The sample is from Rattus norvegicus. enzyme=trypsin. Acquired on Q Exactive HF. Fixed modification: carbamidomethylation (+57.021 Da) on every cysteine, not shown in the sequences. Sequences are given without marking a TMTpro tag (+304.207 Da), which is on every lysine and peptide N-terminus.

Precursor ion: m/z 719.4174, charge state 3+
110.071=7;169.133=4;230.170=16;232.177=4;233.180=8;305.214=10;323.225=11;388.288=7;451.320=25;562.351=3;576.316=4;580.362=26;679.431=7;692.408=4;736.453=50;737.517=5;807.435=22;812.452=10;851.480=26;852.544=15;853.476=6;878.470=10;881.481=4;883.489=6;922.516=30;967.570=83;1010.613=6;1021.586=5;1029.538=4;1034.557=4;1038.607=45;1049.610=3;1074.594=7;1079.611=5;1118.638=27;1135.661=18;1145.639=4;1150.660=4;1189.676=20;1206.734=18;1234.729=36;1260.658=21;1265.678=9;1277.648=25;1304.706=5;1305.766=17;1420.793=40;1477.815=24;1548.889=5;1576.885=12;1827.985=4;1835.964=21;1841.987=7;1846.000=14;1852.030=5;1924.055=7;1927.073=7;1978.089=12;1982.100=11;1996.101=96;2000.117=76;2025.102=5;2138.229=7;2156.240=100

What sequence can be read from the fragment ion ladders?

Precursor (3+) at m/z 719.4174: neutral mass 2155.230 Da.

y series, C-terminal end first, starting from the mass of water plus a proton (19.018):
y1 451.320: +432.302 = K(+304.21)
y2 580.362: +129.042 = E
y3 679.431: +99.069 = V
y4 736.453: +57.022 = G
y5 851.480: +115.027 = D
y6 922.516: +71.036 = A
y7 1021.586: +99.070 = V
y8 1118.638: +97.052 = P
y9 1189.676: +71.038 = A
y10 1304.706: +115.030 = D
Taking the last y ion from MH+ leaves 851.53 = a gap (could be D + K(+304.21), after taking off the terminal +304.21, in either order)

b series, read from the N-terminus, starting from a proton (1.007):
b1 737.517: +736.510 = K(+304.21) with the terminal +304.21
b2 852.544: +115.027 = D
b3 967.570: +115.026 = D
b4 1038.607: +71.037 = A
b5 1135.661: +97.054 = P
b6 1234.729: +99.068 = V
b7 1305.766: +71.037 = A
b8 1420.793: +115.027 = D
b9 1477.815: +57.022 = G
b10 1576.885: +99.070 = V
Subtracting water and the last b ion from MH+: 561.34 = a gap (could be E + K(+304.21), in either order)

Match = KDDAPVADGVEK, mass (calc.) = 2155.231 Da.

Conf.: 99%
What each peak is: y1+ (451.320), y2+ (580.362), y3+ (679.431), y4+ (736.453), y5+ (851.480), y6+ (922.516), y7+ (1021.586), y8+ (1118.638), y9+ (1189.676), y10+ (1304.706), b1+ (737.517), b2+ (852.544), b3+ (967.570), b4+ (1038.607), b5+ (1135.661), b6+ (1234.729), b7+ (1305.766), b8+ (1420.793), b9+ (1477.815), b10+ (1576.885), y2-H2O+ (562.351), a4+ (1010.613), a6+ (1206.734), a10+ (1548.889), prec+ (2156.240), tag ion (305.214)